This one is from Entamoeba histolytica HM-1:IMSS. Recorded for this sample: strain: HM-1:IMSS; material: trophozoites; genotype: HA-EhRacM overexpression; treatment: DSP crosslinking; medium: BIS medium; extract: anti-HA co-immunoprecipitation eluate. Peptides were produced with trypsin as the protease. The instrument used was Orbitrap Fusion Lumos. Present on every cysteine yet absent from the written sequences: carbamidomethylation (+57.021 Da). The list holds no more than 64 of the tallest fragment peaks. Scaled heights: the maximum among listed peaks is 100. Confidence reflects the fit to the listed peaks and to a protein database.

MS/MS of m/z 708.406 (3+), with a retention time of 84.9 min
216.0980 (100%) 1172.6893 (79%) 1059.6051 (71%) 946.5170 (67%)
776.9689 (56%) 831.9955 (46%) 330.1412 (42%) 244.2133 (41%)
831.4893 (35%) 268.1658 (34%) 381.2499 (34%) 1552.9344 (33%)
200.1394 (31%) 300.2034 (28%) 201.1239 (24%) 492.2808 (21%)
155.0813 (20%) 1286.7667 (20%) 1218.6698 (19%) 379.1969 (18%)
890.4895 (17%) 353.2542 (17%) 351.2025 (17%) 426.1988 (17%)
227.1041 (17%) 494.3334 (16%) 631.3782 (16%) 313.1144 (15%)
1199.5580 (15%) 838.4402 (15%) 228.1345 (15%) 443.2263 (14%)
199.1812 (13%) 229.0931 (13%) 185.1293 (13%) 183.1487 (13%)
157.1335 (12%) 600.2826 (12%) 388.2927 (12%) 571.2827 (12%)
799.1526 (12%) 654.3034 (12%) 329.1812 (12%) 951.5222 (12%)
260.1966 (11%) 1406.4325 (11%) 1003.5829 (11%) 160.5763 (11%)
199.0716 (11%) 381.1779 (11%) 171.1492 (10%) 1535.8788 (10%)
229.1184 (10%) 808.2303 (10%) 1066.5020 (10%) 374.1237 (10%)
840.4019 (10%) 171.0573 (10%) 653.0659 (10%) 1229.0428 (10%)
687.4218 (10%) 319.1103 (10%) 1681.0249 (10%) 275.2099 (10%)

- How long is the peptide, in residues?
  19 residues long.

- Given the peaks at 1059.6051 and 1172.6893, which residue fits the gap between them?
  Between the peaks lies a gap of 113.0842, matching leucine or isoleucine (L/I), for which the residue mass is 113.0841.

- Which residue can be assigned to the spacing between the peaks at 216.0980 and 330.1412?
  The two peaks differ by 114.0432; this matches asparagine (N), residue mass 114.0429.

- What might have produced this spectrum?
  TNNIQPGLIIIDSINELKK
Match probability: 0.99

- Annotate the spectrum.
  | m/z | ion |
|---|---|
| 216.0980 | b2 |
| 1172.6893 | y10 |
| 1059.6051 | y9 |
| 946.5170 | y8 |
| 776.9689 | y14 2+ |
| 831.9955 | y15-H2O 2+ |
| 330.1412 | b3 |
| 831.4893 | y7 |
| 268.1658 | PGL internal |
| 381.2499 | PGLI internal |
| 1552.9344 | y14 |
| 200.1394 | NI-CO internal |
| 201.1239 | SI internal |
| 155.0813 | PG internal |
| 426.1988 | b4-NH3 |
| 494.3334 | PGLII internal |
| 631.3782 | y5 |
| 313.1144 | b3-NH3 |
| 838.4402 | b8 |
| 228.1345 | NI internal |
| 443.2263 | b4 |
| 229.0931 | NN internal |
| 388.2927 | y3 |
| 571.2827 | b5 |
| 951.5222 | b9 |
| 199.0716 | b2-NH3 |
| 229.1184 | ID internal |
| 275.2099 | y2 |

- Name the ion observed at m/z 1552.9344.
  Ion y14 is the peak at m/z 1552.9344: the last 14 residues (PGLIIIDSINELKK), charge 1+.

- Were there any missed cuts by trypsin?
  1, after K18.